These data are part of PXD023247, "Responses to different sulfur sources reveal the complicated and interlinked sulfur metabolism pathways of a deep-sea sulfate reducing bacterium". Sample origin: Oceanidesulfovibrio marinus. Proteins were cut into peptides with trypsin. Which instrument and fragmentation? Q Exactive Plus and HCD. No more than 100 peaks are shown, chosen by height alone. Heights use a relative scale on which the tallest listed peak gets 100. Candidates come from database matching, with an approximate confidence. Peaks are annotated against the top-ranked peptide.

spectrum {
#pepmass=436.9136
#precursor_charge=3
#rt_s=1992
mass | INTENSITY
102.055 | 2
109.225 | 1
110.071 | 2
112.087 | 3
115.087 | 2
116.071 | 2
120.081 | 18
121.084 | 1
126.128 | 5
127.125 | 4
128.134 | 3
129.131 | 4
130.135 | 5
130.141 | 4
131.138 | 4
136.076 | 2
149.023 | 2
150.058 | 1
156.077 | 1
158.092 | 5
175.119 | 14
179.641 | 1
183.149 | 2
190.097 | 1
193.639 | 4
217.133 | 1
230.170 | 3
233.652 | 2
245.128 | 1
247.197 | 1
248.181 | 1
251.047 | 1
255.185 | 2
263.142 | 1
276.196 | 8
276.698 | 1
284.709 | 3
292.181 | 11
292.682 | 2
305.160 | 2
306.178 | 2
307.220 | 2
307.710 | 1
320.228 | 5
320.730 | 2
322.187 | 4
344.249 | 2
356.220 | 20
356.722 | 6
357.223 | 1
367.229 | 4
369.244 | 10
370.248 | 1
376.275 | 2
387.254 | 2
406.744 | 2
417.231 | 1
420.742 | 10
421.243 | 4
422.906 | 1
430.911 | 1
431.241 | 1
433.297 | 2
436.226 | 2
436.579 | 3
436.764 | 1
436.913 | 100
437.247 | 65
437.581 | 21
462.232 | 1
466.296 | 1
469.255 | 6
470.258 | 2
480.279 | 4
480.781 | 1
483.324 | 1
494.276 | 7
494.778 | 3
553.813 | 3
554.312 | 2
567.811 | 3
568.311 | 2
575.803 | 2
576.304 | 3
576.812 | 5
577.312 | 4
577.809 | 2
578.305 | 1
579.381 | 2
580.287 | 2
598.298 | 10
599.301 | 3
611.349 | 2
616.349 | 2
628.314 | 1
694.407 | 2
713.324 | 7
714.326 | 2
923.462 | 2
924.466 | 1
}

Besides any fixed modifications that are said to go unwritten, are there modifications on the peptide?
Yes. Modification list: a TMT 6/10/11-plex tag on the N-terminus.

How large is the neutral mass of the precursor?
By the relation M = (m/z − 1.00728) × 3, M is 1307.719 Da.

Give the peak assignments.
175.12 y1 +R
322.19 y2 +F
469.26 y3 +F
598.30 y4 +E
713.32 y5 +D
923.46 y7 +PI
462.23 y7^2+
193.64 b1^2+ +(tmt)-R
483.32 b2 +P
356.22 b4^2+ +ID
420.74 b5^2+ +E
494.28 b6^2+ +F
567.81 b7^2+ +F
158.09 y1-NH3
305.16 y2-NH3
580.29 y4-H2O
466.30 b2-NH3
233.65 b2-NH3^2+
579.38 b3-NH3
694.41 b4-NH3
430.91 p-H2O^3+
436.91 p^3+
102.06 imm E
112.09 imm R-NH3
120.08 imm F
230.17 intact tag
126.13 reporter ion
127.13 reporter ion
128.13 reporter ion
129.13 reporter ion
130.14 reporter ion
130.14 reporter ion
131.14 reporter ion
121.08 imm F M+1
356.72 b4^2+ M+1
357.22 b4^2+ M+2
421.24 b5^2+ M+1
431.24 p-H2O^3+ M+1
437.25 p^3+ M+1
437.58 p^3+ M+2
470.26 y3 M+1
494.78 b6^2+ M+1
568.31 b7^2+ M+1
599.30 y4 M+1
714.33 y5 M+1
924.47 y7 M+1

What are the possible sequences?
(tmt)-RPIDEFFR
Certainty: confident, 99%

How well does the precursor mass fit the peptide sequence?
Against the calculated m/z of 436.9136, the error is 0.0 ppm.

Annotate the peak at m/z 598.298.
m/z 598.298 corresponds to y4, i.e. the last 4 residues (EFFR), charge 1+.

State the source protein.
histidine kinase (E8L03_08725, A0ABX6NG36), residues 109 to 116 (shared; other genes: 1).

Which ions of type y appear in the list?
y1, y2, y3, y4, y5 and y7.